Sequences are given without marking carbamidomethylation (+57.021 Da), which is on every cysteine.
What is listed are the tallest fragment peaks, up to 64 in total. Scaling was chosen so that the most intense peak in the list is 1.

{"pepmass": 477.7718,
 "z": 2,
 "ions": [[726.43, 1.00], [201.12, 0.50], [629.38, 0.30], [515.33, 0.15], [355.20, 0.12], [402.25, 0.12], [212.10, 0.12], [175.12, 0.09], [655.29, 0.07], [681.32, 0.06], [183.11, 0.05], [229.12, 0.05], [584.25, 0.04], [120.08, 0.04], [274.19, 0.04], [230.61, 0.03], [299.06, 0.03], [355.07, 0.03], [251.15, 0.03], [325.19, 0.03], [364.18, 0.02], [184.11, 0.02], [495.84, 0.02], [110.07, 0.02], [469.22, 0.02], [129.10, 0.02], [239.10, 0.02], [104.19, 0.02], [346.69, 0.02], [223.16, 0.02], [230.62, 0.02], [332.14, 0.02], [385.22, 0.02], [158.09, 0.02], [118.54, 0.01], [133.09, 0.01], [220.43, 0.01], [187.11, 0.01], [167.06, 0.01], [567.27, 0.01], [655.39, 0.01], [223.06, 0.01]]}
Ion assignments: y_1 +R (175.12), y_2 +V (274.19), y_3 +Q (402.25), y_4 +I (515.33), y_5 +N (629.38), y_6 +P (726.43), b_2 +DL (229.12), y_1-NH3 (158.09), y_3-NH3 (385.22), y_6-NH3++ (355.20), a_2 (201.12), PN-CO internal (184.11), PN internal (212.10), LPN internal (325.19)
Peptide call: DLPNIQVR
Certainty: 0.99
Theoretical neutral mass: 953.5294 Da
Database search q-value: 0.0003
Protein match: DNA (cytosine-5)-methyltransferase 1 (Dnmt1, P13864)
Residues: 1441-1448
Organism: Mus musculus
Measured neutral mass: 953.529 Da
Residues whose order the peaks leave open: D1-L2

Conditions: The sample comes from Mus musculus. Protein digestion was performed with trypsin. Spectra from Q Exactive HF. These are deconvoluted peaks, so an ion of higher charge, the precursor included, can appear at its 1+ m/z.